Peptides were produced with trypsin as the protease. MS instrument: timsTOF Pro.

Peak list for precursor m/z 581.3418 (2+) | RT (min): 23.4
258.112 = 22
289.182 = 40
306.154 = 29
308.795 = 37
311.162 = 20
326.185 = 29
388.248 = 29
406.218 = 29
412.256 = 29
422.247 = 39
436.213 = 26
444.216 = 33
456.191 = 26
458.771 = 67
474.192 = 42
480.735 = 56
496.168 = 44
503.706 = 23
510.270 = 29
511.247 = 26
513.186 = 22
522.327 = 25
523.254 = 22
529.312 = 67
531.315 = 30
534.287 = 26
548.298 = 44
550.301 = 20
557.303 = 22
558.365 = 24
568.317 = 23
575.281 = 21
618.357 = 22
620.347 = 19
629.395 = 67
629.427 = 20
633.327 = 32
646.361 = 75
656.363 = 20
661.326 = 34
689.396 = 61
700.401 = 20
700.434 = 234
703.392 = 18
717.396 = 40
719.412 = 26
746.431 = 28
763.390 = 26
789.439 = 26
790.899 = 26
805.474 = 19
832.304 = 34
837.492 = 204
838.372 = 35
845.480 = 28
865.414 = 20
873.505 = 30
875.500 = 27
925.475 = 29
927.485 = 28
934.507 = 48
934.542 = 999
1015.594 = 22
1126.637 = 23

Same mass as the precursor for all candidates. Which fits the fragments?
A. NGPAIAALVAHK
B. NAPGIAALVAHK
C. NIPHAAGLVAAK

C
Matched b and y ion counts: 0 for A, 0 for B and 8 for C.

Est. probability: 0.99
Assignments: 289.182 y_3 | 306.154 internal-PHA | 388.248 y_4 | 558.365 y_6 | 629.395 y_7 | 700.434 y_8 | 837.492 y_9 | 873.505 b_9 | 934.542 y_10